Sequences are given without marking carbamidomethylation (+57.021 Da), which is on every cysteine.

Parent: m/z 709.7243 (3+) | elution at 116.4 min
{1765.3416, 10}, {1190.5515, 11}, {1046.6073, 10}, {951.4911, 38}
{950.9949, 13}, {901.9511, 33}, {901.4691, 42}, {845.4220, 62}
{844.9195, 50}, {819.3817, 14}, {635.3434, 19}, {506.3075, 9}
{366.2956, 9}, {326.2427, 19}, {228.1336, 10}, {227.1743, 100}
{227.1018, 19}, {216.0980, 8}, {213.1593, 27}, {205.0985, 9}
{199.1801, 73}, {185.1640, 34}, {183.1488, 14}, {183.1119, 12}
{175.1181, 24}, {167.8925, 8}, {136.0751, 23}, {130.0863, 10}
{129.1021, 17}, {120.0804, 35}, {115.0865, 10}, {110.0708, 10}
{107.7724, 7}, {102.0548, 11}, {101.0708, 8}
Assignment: ILVLGATNRPNDIDEAFLR
Confidence: 0.90
Modified residues: none; Elemental formula: C94H155N27O29; Theoretical neutral mass: 2126.1484 Da; Matched intensity: 65%; Backbone bonds with an ion: 6 of 18; Protein match: Msp1 protein (DASC09_037130, A0AAV5QQF5); Observed mass: 2126.151 Da; Residues the ladder does not order: G5-D14, A16-L18
Annotation: 102.0548 imm(E), 120.0804 imm(F), 175.1181 y1, 185.1640 internal-LV-CO, 199.1801 a2, 213.1593 internal-LV, 216.0980 internal-TN, 227.1743 b2, 326.2427 b3, 506.3075 y4, 635.3434 y5, 844.9195 y15++, 845.4220 y15++ iso1, 901.4691 y16++, 950.9949 y17++

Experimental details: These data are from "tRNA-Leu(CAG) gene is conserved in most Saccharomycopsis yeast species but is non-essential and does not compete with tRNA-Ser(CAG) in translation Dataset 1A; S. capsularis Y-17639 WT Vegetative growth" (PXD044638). The material is from Saccharomycopsis capsularis. Peptides were generated by digestion with trypsin. These are HCD spectra acquired on Q Exactive.